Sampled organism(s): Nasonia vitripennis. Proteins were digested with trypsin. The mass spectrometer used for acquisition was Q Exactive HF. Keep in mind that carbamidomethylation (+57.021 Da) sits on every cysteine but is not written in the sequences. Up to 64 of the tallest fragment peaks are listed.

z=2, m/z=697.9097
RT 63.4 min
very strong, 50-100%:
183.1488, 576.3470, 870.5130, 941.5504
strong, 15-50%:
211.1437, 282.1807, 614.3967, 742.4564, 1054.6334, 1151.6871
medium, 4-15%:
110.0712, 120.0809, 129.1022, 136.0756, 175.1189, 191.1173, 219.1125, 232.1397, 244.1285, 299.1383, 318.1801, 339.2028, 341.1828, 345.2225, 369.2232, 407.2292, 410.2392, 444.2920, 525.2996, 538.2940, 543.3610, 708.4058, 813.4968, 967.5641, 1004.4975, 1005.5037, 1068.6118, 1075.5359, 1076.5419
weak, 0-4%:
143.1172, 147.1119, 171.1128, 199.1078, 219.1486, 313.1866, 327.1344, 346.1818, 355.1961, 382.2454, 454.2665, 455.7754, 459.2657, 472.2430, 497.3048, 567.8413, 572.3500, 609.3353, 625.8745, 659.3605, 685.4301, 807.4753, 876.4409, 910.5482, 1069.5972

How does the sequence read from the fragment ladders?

Precursor neutral mass is 1393.805 Da (m/z 697.9097, charge state 2+).

From a start of water plus a proton (19.018), the y ions read from the C-terminal end:
y1 175.1189: +156.1011 = R
y2 232.1397: +57.0208 = G
y3 345.2225: +113.0828 = L/I
y4 444.2920: +99.0695 = V
y5 543.3610: +99.0690 = V
y6 614.3967: +71.0357 = A
y7 742.4564: +128.0597 = Q
y8 813.4968: +71.0404 = A
y9 870.5130: +57.0162 = G
y10 941.5504: +71.0374 = A
y11 1054.6334: +113.0830 = L/I
y12 1151.6871: +97.0537 = P
End of the y ladder to MH+: 243.13 = tentatively D + K, or R + S, order unknown

b series, N-terminal end first, starting from the mass of a proton (1.007):
b ion 244.1285: +243.1212 = tentatively D + K, or R + S, order unknown
b ion 341.1828: +97.0543 = P
b ion 454.2665: +113.0837 = L/I
b ion 525.2996: +71.0331 = A

So far the sequence reads (243.1212 Da)PLAGAQAVVLGR, with masses in place of the unread parts. L is written for L/I.

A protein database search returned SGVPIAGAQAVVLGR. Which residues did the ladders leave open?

- SGV: calculated 243.122, observed 243.1212
The whole peptide comes to 1393.804 Da, against 1393.805 measured.

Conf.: secure
Peak identities: 143.12 is AV-CO internal, 171.11 is AV internal, 175.12 is y1, 183.15 is PI-CO internal, 211.14 is PI internal, 232.14 is y2, 244.13 is b3, 282.18 is PIA internal, 313.19 is a4, 339.20 is PIAG internal, 341.18 is b4, 345.22 is y3, 410.24 is PIAGA internal, 444.29 is y4, 454.27 is b5, 497.30 is a6, 525.30 is b6, 538.29 is PIAGAQ internal, 543.36 is y5, 576.35 is y12(2+), 614.40 is y6, 742.46 is y7, 813.50 is y8, 870.51 is y9, 941.55 is y10, 1054.63 is y11, 1151.69 is y12